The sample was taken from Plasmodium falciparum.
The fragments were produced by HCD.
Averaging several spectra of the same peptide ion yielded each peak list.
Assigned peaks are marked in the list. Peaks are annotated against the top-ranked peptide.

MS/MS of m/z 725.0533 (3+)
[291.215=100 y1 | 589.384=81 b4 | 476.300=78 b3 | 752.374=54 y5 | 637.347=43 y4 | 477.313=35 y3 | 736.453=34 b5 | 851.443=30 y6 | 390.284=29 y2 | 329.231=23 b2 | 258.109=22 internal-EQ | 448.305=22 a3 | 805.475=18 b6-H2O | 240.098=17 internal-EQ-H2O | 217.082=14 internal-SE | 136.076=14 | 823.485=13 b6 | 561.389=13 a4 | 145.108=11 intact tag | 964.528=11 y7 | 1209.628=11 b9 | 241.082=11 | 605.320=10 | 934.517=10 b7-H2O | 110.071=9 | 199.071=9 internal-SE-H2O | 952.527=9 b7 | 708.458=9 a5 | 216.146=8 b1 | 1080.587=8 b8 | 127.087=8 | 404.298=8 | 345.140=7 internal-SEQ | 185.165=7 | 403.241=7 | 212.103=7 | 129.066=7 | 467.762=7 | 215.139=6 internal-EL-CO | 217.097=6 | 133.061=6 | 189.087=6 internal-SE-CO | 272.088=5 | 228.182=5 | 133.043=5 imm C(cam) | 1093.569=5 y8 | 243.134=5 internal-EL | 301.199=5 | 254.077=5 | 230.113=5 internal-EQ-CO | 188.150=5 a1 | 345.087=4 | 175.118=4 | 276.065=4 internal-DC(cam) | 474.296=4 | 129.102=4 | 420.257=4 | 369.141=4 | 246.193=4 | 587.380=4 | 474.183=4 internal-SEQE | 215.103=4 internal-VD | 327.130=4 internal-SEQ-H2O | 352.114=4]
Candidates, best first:
- (itraq4)-ALFLFSEQELVDC(cam)SVK(itraq4) | confident, 99%
Mods: an iTRAQ 4-plex tag on the N-terminus, carbamidomethylation on C13 and an iTRAQ 4-plex tag on K16 | Elemental formula: C93[13C]6H157N21[15N]2O29S | Calculated monoisotopic mass: 2172.1380 Da | Bond coverage: 15 of 15 | Protein's organism: Plasmodium falciparum | Order taken from the database: none